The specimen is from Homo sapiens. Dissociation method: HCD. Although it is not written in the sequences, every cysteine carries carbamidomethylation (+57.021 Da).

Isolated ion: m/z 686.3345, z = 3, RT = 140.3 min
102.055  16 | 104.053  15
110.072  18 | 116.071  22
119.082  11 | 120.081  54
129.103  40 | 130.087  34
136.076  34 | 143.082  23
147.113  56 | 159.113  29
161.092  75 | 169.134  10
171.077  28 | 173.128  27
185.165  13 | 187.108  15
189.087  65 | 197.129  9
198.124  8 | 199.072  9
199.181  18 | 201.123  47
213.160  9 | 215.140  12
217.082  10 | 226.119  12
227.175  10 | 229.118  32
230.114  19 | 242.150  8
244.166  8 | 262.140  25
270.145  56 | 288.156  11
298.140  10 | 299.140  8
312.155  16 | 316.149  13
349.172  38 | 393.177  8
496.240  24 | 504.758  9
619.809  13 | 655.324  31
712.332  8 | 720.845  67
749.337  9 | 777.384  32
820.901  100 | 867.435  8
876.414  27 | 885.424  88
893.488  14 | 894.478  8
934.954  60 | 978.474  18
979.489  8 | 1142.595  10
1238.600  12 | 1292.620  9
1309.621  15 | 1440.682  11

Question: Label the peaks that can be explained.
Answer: y1+ = 147.113, y2+ = 262.140, y3+ = 349.172, y4+ = 496.240, y7+ = 893.488, y8++ = 504.758, y10+ = 1238.600, y10++ = 619.809, y11++ = 655.324, y12+ = 1440.682, y12++ = 720.845, y13++ = 777.384, y14++ = 820.901, y15++ = 885.424, y16++ = 934.954, y17++ = 978.474, b2+ = 189.087, b3+ = 288.156, y1-H2O+ = 129.103, y1-NH3+ = 130.087, y11-NH3+ = 1292.620, y12-NH3++ = 712.332, y15-H2O++ = 876.414, b2-H2O+ = 171.077, b3-H2O+ = 270.145, a2+ = 161.092, SV-CO internal = 159.113, SI-CO internal = 173.128, SV internal = 187.108, ES-H2O internal = 199.072, SI internal = 201.123, ES internal = 217.082, VE internal = 229.118, QL internal = 242.150, SVE-H2O internal = 298.140, SVE internal = 316.149, imm(E) = 102.055, imm(M) = 104.053, imm(F) = 120.081

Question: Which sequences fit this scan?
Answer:
1. TSVESIMATEDRQLFSDK 99%